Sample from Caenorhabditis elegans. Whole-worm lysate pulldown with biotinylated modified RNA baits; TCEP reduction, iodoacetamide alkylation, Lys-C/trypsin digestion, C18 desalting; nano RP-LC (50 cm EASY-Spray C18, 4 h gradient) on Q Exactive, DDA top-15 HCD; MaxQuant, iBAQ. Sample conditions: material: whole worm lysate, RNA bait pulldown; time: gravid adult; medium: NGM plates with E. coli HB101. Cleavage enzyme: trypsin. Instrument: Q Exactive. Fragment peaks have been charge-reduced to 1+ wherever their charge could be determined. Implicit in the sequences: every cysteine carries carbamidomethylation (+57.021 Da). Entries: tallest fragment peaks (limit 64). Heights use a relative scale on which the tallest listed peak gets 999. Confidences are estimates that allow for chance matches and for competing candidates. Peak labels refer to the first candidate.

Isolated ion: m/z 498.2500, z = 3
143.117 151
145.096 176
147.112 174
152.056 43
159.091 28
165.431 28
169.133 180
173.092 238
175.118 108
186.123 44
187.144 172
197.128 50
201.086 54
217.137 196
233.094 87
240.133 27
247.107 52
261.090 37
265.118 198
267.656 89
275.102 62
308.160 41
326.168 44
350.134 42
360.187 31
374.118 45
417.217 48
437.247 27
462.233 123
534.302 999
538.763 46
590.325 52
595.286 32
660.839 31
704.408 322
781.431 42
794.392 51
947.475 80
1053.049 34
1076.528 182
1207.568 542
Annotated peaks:
145.096  a2
147.112  y1
159.091  Imm-W
173.092  b2
374.118  internal-EDE
417.217  b4
462.233  y3
538.763  y8^2+
590.325  y4
595.286  y9-H2O^2+
660.839  y10^2+
947.475  y7
1076.528  y8
1207.568  y9
Possible peptides:
#1 ATIMEDELKWEK | 0.99
Elemental formula: C66H105N15O22S
Calculated monoisotopic mass: 1491.7279 Da
Precursor mass error: +0.2 ppm
Bonds covered: 7 of 11
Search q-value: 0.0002
Protein match: SURF6 homolog gldi-11 (gldi-11, Q23525)
Protein positions: 382-393